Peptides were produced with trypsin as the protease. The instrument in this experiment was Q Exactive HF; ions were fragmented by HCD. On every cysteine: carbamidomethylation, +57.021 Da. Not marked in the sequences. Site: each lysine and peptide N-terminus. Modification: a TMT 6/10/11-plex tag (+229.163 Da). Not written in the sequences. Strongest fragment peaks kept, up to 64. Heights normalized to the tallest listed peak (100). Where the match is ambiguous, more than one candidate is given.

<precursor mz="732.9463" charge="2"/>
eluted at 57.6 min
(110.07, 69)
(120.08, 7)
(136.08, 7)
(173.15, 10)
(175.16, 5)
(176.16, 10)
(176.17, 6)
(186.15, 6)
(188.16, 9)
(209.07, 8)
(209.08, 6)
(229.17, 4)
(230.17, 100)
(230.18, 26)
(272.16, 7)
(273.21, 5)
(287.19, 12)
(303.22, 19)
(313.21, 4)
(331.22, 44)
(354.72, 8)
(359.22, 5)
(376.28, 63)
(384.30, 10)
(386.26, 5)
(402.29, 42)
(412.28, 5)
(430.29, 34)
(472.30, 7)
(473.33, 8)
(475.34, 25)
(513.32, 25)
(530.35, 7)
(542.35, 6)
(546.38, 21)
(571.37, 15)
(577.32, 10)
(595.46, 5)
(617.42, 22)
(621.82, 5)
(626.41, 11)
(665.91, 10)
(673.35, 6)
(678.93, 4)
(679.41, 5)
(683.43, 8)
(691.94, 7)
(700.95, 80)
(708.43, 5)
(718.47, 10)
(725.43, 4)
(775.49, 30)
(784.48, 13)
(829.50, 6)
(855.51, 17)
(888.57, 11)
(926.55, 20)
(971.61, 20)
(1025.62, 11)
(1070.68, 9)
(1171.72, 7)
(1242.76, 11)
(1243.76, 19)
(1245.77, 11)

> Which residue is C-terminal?
Lysine (K)

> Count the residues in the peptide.
It has 10 residues.

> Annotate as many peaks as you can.
cleaved tag (230.17); internal-LGT (272.16); a1 (303.22); b1 (331.22); y1 (376.28); a2 (402.29); b2-18 (412.28); b2 (430.29); y2 (475.34); b3-64 (513.32); y3 (546.38); b3 (577.32); y4 (617.42); b4-64 (626.41); b5-64 (683.43); precursor-64(2+) (700.95); y5 (718.47); y6 (775.49); b6-64 (784.48); b7-64 (855.51); y7 (888.57); b8-64 (926.55); y8-64 (971.61); b9-64 (1025.62); y9-64 (1070.68)

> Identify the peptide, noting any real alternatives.
1. TVM[+15.9949]LGTAAVK: firm

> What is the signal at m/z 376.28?
You are looking at y1 at m/z 376.28, which corresponds to the last residue (K), charge 1+.

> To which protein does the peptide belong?
Ras-related protein Rab-25 (RAB25, P57735), residues 53 to 62.